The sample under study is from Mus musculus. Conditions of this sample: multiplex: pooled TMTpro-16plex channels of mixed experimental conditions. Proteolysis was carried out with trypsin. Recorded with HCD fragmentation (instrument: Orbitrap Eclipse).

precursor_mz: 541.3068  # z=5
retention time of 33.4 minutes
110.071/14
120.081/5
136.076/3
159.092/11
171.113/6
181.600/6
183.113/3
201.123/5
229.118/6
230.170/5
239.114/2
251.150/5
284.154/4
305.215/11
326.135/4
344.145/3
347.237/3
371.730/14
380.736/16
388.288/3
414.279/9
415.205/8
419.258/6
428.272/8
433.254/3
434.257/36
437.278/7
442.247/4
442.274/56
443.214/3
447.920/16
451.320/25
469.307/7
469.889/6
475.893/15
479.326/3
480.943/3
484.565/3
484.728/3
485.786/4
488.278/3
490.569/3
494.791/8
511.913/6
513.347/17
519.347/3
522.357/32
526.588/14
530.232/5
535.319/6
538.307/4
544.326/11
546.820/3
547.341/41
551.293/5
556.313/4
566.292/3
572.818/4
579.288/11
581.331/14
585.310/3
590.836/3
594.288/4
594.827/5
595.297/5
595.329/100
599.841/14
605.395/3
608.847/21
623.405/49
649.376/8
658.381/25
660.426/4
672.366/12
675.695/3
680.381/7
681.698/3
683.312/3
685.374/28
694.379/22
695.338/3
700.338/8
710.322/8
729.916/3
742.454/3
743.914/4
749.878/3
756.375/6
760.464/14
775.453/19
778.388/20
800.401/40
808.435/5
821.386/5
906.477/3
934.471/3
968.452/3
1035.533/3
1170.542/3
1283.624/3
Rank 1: (tmtpro)-EILDSRGNPTVEVDLHTAK(tmtpro) [99%]
Monoisotopic mass: 2701.4896 Da | Matched intensity: 59% | Bonds covered: 15 of 18 | From protein: Beta-enolase (Eno3, P21550) | Location: 10-28 | Organism: Mus musculus | Order taken from the database: S5-G7, P9-T10
Fragment assignments: 110.071: imm H, 183.113: int(TV-H2O), 201.123: int(TV), 229.118: int(LD), 239.114: int(HT), 251.150: int(LH), 305.215: intact tag, 326.135: int(EVD-H2O), 344.145: int(EVD), 371.730: y4-H2O++, 380.736: y4++, 415.205: int(SRGN), 428.272: y5-H2O++, 434.257: b1, 437.278: y5++, 443.214: int(VEVD), 451.320: y1, 485.786: y6-H2O++, 494.791: y6++, 519.347: a2, 522.357: y2, 535.319: y7-H2O++, 538.307: b7++, 544.326: y7++, 547.341: b2, 595.329: b8++, 599.841: y8-H2O++, 605.395: y3-H2O, 608.847: y8++, 623.405: y3, 649.376: y9-H2O++, 658.381: y9++, 660.426: b3, 681.698: y16+++, 685.374: b10-H2O++, 694.379: b10++, 742.454: y4-H2O, 743.914: b11++, 760.464: y4, 775.453: b4, 808.435: b12++, 906.477: b14-H2O++